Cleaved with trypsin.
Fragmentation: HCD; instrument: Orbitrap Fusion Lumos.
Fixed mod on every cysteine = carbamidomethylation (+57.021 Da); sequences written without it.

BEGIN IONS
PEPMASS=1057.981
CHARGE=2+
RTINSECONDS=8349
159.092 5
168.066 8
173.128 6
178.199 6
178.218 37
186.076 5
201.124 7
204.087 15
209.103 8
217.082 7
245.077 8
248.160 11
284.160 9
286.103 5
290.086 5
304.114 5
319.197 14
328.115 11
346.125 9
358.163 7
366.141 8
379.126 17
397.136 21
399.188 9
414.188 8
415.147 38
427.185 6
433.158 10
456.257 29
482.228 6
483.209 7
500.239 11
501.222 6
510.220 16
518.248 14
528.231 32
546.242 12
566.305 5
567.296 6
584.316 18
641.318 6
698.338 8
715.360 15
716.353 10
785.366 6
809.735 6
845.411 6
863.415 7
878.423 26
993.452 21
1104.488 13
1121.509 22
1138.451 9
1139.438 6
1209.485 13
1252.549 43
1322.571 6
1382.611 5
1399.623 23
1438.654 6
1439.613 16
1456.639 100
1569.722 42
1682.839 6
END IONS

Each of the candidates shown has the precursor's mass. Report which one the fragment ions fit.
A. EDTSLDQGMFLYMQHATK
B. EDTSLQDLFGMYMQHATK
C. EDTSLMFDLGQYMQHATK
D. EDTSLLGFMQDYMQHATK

D: EDTSLLGFMQDYMQHATK. Count of matched b and y ions: 13 for A, 13 for B, 14 for C and 19 for D.

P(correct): 0.99
Ions assigned: y2 (248.160) | y3 (319.197) | y4 (456.257) | y5 (584.316) | y6 (715.360) | y7 (878.423) | y8 (993.452) | y9 (1121.509) | y10 (1252.549) | y11 (1399.623) | y12 (1456.639) | y13 (1569.722) | y13²⁺ (785.366) | b2 (245.077) | b3 (346.125) | b4 (433.158) | b5 (546.242) | b7 (716.353) | b8 (863.415) | y5-H2O (566.305) | y12-NH3 (1439.613) | b3-H2O (328.115) | b4-H2O (415.147) | b5-H2O (528.231) | b6-H2O (641.318) | b7-H2O (698.338) | b8-H2O (845.411) | a2 (217.082) | a5 (518.248) | SL-CO internal (173.128) | SL internal (201.124) | HA internal (209.103) | DTS-H2O internal (286.103) | DTS internal (304.114)